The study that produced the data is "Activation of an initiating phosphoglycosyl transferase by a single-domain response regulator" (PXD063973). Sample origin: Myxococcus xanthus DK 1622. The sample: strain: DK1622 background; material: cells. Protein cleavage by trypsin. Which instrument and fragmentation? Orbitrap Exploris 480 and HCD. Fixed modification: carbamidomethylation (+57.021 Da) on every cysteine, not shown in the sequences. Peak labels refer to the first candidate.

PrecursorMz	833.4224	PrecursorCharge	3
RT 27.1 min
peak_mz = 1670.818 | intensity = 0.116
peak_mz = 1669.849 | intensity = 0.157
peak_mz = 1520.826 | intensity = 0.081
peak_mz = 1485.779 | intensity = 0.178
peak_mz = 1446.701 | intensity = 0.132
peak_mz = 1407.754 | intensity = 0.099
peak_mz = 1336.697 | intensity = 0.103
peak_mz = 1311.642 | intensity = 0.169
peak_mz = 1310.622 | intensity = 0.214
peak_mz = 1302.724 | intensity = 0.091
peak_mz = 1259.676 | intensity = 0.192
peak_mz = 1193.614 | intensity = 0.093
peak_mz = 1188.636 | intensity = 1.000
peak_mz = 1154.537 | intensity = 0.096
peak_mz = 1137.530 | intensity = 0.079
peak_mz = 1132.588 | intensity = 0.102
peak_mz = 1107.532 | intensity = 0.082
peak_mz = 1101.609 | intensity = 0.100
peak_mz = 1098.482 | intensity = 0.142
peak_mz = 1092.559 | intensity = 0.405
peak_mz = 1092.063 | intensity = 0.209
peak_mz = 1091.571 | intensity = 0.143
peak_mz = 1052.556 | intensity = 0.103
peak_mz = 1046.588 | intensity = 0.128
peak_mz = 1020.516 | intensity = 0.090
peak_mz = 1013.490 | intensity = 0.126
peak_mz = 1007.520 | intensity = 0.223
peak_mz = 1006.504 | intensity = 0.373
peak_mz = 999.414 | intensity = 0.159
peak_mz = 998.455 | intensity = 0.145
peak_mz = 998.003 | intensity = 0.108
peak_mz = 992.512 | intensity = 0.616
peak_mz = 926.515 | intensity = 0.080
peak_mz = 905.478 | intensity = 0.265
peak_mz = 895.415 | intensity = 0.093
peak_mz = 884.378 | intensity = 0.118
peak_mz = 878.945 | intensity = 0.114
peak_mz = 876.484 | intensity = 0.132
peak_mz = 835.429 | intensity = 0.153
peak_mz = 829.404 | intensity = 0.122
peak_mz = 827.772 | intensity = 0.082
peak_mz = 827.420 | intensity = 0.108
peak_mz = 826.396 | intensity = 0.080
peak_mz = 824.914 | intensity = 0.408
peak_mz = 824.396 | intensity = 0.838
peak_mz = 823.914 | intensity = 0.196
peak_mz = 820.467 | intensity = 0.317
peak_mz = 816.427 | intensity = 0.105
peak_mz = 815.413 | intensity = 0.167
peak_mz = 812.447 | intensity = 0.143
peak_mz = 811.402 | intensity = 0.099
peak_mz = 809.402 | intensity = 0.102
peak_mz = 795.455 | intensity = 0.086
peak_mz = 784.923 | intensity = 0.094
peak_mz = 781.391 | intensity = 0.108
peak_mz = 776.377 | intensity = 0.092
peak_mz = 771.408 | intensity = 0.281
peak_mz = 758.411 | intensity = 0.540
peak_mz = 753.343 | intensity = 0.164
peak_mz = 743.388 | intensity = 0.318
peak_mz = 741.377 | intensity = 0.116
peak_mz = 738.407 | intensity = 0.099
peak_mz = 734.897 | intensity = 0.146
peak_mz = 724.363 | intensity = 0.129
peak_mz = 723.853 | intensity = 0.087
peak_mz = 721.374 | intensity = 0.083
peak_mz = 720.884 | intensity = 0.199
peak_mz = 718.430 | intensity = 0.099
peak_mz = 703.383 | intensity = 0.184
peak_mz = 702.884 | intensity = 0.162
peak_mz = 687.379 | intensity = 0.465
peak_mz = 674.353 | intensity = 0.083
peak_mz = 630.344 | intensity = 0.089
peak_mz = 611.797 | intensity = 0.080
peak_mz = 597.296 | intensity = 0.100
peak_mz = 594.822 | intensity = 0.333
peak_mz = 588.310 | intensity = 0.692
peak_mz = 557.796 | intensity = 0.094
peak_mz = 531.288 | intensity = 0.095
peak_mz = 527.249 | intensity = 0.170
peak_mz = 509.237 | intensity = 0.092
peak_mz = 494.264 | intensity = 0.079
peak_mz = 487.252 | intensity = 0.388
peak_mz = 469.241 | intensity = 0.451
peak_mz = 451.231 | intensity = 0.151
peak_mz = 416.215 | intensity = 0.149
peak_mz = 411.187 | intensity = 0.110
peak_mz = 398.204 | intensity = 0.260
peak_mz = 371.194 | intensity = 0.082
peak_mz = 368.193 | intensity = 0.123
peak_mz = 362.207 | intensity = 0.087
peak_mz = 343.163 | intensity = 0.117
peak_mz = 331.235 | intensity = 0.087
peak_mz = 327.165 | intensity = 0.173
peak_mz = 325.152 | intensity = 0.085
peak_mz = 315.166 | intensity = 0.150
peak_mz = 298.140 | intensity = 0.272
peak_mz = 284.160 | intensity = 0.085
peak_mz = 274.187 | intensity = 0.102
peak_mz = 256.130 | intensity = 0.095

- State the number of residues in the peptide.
  Length: 26 residues.

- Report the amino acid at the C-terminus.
  The residue is arginine (R).

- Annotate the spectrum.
  274.19 [y2]; 531.29 [y4]; 588.31 [y5]; 687.38 [y6]; 758.41 [y7]; 905.48 [y8]; 992.51 [y9]; 1091.57 [y10]; 1188.64 [y11]; 594.82 [y11(2+)]; 1259.68 [y12]; 630.34 [y12(2+)]; 1485.78 [y14]; 743.39 [y14(2+)]; 1669.85 [y16]; 835.43 [y16(2+)]; 878.95 [y17(2+)]; 1006.50 [y20(2+)]; 416.22 [b5]; 487.25 [b6]; 829.40 [b10]; 1013.49 [b12]; 1310.62 [b15]; 371.19 [y7-17(2+)]; 998.00 [y20-17(2+)]; 256.13 [b3-18]; 327.17 [b4-18]; 398.20 [b5-18]; 469.24 [b6-18]; 724.36 [b9-18]; 811.40 [b10-18]; 827.42 [precursor-18(3+)]; 284.16 [internal PVS]; 298.14 [internal PEA]; 315.17 [internal ATAA]; 343.16 [internal PSAS]; 411.19 [internal PSPE]; 494.26 [internal PEAPV]; 527.25 [internal PSASPS]

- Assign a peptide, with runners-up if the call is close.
  TATAAAPSASPSPEAPVSFAVGQEVR (0.99)

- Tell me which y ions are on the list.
  y2, y4, y5, y6, y7, y8, y9, y10, y11, y12, y14, y16, y17 and y20.

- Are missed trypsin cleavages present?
  Missed cleavages: none.

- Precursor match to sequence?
  m/z (calc) = 833.4222; error = +0.2 ppm.

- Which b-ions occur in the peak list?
  b5, b6, b10, b12 and b15.